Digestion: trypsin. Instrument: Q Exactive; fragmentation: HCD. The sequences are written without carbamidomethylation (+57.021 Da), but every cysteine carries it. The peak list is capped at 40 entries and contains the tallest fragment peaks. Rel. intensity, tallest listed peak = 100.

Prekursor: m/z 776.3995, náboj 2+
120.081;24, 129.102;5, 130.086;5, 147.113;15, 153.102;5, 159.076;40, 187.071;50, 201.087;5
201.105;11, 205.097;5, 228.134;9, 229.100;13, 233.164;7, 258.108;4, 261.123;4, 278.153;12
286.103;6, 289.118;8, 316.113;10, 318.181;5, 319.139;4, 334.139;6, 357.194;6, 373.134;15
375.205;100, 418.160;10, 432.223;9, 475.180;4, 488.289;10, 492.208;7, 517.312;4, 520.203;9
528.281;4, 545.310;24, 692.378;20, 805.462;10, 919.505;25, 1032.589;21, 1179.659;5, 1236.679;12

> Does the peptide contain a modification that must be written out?
None to report.

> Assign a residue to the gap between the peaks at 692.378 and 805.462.
The peaks are 113.084 apart, matching leucine or isoleucine (L/I) with residue mass 113.084.

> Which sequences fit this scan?
DAEGFINLFGLPMK (0.99)

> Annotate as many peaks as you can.
- 120.08: immonium F
- 129.10: y1-H2O
- 130.09: y1-NH3
- 147.11: y1
- 159.08: a2
- 187.07: b2
- 201.09: internal AE
- 201.11: internal PM-CO
- 205.10: internal GF
- 228.13: internal IN
- 229.10: internal PM
- 258.11: internal AEG
- 261.12: y2-NH3
- 278.15: y2
- 316.11: b3
- 318.18: internal GFI
- 334.14: internal EGF
- 357.19: y3-H2O
- 373.13: b4
- 375.21: y3
- 432.22: internal GFIN
- 488.29: y4
- 492.21: a5
- 520.20: b5
- 528.28: y5-NH3
- 545.31: y5
- 692.38: y6
- 805.46: y7
- 919.51: y8
- 1032.59: y9
- 1179.66: y10
- 1236.68: y11

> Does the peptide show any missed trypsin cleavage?
The peptide contains none.

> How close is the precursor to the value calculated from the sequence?
Error in ppm: +2.7 (calculated m/z 776.3974).